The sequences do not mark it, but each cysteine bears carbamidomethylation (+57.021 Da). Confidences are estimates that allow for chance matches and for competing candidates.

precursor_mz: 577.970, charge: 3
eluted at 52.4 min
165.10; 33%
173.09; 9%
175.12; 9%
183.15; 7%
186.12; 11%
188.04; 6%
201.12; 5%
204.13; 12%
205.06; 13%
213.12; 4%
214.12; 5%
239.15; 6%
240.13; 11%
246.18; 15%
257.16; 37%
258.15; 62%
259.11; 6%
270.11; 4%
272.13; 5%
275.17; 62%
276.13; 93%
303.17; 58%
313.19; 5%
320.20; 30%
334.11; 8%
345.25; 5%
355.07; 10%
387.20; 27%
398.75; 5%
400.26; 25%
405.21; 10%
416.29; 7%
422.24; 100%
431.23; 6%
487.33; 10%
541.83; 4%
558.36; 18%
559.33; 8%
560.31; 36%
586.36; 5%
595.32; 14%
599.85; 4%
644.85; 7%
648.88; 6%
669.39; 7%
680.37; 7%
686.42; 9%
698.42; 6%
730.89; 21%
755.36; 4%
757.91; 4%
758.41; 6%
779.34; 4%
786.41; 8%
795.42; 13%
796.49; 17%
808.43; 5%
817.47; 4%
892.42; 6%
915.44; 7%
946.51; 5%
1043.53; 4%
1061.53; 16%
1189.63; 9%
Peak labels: 246.18 (y2); 272.13 (b3); 345.25 (y3); 416.29 (y4); 487.33 (y5); 558.36 (y6); 595.32 (y11^2); 644.85 (y12^2); 669.39 (y7-NH3); 680.37 (y13^2); 686.42 (y7); 730.89 (y14^2); 795.42 (y15^2); 817.47 (y8); 915.44 (b9); 946.51 (y9); 1043.53 (y10-H2O); 1061.53 (y10); 1189.63 (y11)
ID: AAETAVKDEMQAAAVVK (very high, 99%)
Elemental formula: C73H126N20O26S; Monoisotopic mass: 1730.8873 Da; Matched intensity: 19%; Bonds covered: 14 of 16; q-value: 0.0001; Protein: RCK N-terminal domain-containing protein (CHLRE_04g220200v5, A0A2K3DU70); Species: Chlamydomonas reinhardtii; Neutral mass: 1730.888 Da; Order not shown by the fragments: V16-K17

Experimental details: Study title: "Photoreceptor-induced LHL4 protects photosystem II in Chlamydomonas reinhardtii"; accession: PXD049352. The sample was sourced from Chlamydomonas reinhardtii. Proteins were proteolysed with trypsin. Measured on Orbitrap Exploris 480.